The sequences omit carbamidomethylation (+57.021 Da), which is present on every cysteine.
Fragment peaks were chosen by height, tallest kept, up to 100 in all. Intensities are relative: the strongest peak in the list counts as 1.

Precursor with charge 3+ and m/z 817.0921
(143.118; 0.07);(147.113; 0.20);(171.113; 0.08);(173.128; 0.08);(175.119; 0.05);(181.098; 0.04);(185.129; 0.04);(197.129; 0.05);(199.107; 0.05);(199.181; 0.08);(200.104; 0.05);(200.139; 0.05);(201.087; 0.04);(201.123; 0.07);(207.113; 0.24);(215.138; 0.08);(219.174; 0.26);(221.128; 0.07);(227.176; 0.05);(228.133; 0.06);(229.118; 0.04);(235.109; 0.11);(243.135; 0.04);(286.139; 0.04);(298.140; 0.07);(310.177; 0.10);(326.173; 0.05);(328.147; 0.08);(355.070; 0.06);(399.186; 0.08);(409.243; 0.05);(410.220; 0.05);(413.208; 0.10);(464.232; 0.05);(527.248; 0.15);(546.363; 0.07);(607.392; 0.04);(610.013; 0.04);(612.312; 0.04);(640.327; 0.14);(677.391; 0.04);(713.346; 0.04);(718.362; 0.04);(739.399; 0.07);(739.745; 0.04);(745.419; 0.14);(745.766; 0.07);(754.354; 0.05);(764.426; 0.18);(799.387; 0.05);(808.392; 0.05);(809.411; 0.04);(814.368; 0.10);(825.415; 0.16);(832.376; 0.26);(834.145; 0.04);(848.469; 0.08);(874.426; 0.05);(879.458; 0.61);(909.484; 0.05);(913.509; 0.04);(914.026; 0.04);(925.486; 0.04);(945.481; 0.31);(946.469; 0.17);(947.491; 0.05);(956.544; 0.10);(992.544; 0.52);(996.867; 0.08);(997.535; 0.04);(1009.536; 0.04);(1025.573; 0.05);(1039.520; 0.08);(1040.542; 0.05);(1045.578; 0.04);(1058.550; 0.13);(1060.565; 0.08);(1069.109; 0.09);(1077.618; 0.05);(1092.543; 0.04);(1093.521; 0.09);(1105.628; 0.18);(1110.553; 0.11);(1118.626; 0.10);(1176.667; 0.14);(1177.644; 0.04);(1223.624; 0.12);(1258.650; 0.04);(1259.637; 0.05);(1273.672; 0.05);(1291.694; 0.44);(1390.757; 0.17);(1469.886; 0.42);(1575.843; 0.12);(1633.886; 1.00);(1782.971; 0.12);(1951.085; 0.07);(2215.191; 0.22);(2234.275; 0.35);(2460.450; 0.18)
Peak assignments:
mz,ion
147.11,y1
546.36,y5
677.39,y6
764.43,y7
879.46,y8
992.54,y9
1105.63,y10
1176.67,y11
1291.69,y12
1390.76,y13
1575.84,y15
2215.19,y21
235.11,b2
874.43,b8
1273.67,y12-H2O
207.11,a2
286.14,int(AVD)
328.15,int(PTE)
399.19,int(APTE)
527.25,int(PTEAQ)
640.33,int(PTEAQL)
Top hit: YAPTEAQLNAVDALIDSMSLAKK
Assignment confidence: 0.99
Alternatives: none
Mass error: -1.0 ppm
Intensity explained: 34%
Bond coverage: 12 of 22
Protein: X-ray repair cross-complementing protein 5 (XRCC5, P13010)
Residues: 444-466
Observed mass: 2448.254 Da

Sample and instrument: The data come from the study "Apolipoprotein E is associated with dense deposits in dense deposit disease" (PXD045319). The sample analysed here came from Homo sapiens. Recorded for this sample: material: laser-microdissected glomeruli (FFPE kidney biopsy); clinical group: C3 glomerulonephritis. The sample was digested using trypsin.